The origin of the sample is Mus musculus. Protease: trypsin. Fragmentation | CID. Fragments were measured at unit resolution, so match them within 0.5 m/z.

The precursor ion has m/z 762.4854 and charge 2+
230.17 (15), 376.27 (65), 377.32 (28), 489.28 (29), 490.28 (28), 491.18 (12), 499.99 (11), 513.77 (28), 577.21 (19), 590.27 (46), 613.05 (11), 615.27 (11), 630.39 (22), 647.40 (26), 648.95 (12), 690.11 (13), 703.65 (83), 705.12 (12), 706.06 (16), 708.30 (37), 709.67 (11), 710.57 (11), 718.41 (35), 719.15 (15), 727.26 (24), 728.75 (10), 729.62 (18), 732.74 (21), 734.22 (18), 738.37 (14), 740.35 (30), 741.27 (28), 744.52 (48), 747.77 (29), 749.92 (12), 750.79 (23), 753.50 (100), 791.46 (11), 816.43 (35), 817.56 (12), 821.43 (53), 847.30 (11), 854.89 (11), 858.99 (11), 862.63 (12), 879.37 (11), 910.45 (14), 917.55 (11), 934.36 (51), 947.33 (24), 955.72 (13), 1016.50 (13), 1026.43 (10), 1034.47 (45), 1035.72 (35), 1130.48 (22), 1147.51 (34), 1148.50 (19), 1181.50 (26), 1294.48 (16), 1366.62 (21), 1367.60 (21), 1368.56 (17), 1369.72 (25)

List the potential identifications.
[+229.1629]-FLSMLLTLK[+229.1629]
Conf.: 0.99

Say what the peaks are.
376.27: y1
489.28: y2
577.21: b3
590.27: y3
703.65: y4
708.30: b4
753.50: prec-H2O^2+
816.43: y5
817.56: y5 iso1
821.43: b5
934.36: b6
947.33: y6
1016.50: y7-H2O
1034.47: y7
1130.48: b8-H2O or y8-NH3
1147.51: y8

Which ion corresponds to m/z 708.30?
The peak at m/z 708.30 is assigned to b4, which represents the first 4 residues (FLSM), charge 1+.

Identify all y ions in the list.
y1, y2, y3, y4, y5, y6, y7 and y8.

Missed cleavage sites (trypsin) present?
There are none.

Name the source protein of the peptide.
Long-chain-fatty-acid--CoA ligase ACSBG1 (Acsbg1, Q99PU5), residues 603 to 611.